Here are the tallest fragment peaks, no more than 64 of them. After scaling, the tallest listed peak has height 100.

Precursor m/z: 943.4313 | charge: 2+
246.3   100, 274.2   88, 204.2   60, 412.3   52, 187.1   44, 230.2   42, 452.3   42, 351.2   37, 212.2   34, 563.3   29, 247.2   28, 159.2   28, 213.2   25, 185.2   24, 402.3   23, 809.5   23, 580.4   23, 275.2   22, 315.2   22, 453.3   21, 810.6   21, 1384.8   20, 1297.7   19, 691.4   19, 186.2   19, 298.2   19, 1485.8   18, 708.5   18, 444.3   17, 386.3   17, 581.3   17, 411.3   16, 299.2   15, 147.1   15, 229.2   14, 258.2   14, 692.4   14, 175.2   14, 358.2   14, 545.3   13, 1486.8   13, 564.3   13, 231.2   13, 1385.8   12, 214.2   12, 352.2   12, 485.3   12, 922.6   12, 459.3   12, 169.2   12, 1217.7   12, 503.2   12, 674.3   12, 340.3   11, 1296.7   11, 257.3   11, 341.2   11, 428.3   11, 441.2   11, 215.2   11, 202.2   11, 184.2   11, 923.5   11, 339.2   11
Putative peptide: SWQTSGSDDLTQQTFGK
How sure: secure
Molecular formula: C80H120N22O31
Calculated monoisotopic mass: 1884.8490 Da
Precursor mass error: -0.5 ppm
Intensity explained: 45%
Backbone bonds with an ion: 12 of 16
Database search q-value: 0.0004
Neutral mass: 1884.848 Da
Peptide ends: one end was not made by the enzyme
Stretches of unproven order: S1-W2, G6-D9
Annotated peaks:
246.3   100 [a2], 274.2   88 [b2], 204.2   60 [y2], 412.3   52 [unassigned], 187.1   44 [y2-NH3], 230.2   42 [unassigned], 452.3   42 [y4], 351.2   37 [y3], 212.2   34 [unassigned], 563.3   29 [y5-NH3], 247.2   28 [unassigned], 159.2   28 [W immonium], 213.2   25 [unassigned], 185.2   24 [unassigned], 402.3   23 [b3], 809.5   23 [y7], 580.4   23 [y5], 275.2   22 [unassigned], 315.2   22 [unassigned], 453.3   21 [unassigned], 810.6   21 [unassigned], 1384.8   20 [unassigned], 1297.7   19 [unassigned], 691.4   19 [y6-NH3], 186.2   19 [unassigned], 298.2   19 [unassigned], 1485.8   18 [unassigned], 708.5   18 [y6], 444.3   17 [unassigned], 386.3   17 [unassigned], 581.3   17 [unassigned], 411.3   16 [unassigned], 299.2   15 [unassigned], 147.1   15 [y1], 229.2   14 [unassigned], 258.2   14 [unassigned], 692.4   14 [unassigned], 175.2   14 [unassigned], 358.2   14 [unassigned], 545.3   13 [unassigned], 1486.8   13 [unassigned], 564.3   13 [y5-NH3 M+1], 231.2   13 [unassigned], 1385.8   12 [unassigned], 214.2   12 [unassigned], 352.2   12 [y3 M+1], 485.3   12 [b4-H2O], 922.6   12 [y8], 459.3   12 [unassigned], 169.2   12 [unassigned], 1217.7   12 [unassigned], 503.2   12 [b4], 674.3   12 [unassigned], 340.3   11 [unassigned], 1296.7   11 [y12], 257.3   11 [unassigned], 341.2   11 [unassigned], 428.3   11 [unassigned], 441.2   11 [unassigned], 215.2   11 [unassigned], 202.2   11 [unassigned], 184.2   11 [unassigned], 923.5   11 [unassigned], 339.2   11 [unassigned]

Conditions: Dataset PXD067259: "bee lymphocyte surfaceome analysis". In terms of species, the sample is from Apis mellifera. The sample: material: hemocytes; extract: cell-surface tryptic shaving peptides. For digestion, trypsin was used. Fragmentation: HCD; instrument: Orbitrap Exploris 240. Fragment masses are of low resolution, good to about 0.5 m/z.